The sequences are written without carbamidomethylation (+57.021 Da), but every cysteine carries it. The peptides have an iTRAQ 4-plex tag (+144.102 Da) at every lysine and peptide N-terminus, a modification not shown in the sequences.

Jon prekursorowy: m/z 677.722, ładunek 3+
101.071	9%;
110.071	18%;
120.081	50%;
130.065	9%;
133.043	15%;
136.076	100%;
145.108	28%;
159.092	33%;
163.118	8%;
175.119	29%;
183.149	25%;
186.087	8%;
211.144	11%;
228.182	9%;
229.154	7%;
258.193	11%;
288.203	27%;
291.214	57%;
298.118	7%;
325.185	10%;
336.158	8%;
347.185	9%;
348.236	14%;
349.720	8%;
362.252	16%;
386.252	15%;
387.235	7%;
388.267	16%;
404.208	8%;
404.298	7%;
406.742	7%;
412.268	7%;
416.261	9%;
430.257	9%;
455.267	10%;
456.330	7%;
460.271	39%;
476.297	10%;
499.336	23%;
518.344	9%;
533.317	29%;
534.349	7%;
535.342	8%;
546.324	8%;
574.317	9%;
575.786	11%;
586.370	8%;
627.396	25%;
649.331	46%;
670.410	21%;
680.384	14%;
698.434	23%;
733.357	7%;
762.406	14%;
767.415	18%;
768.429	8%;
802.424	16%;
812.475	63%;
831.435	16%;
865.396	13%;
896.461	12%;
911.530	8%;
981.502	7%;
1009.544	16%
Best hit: QLLQANPILESFGNAK [very strong]
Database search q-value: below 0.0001
Marked peaks: 812.48 [b6]; 291.21 [y1]; 120.08 [Imm-F]; 533.32 [y4]; 145.11 [intact tag]; 627.40 [b4]; 499.34 [b3]; 698.43 [b5]; 767.42 [y6]; 1009.54 [y8]; 362.25 [y2]; 386.25 [b2]; 680.38 [y5]; 896.46 [y7]; 476.30 [y3]; 325.19 [NPI internal]; 101.07 [Imm-Q]

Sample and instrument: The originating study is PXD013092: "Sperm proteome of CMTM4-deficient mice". Taxonomy: Mus musculus. The sample was digested using trypsin. Acquisition was done on Q Exactive.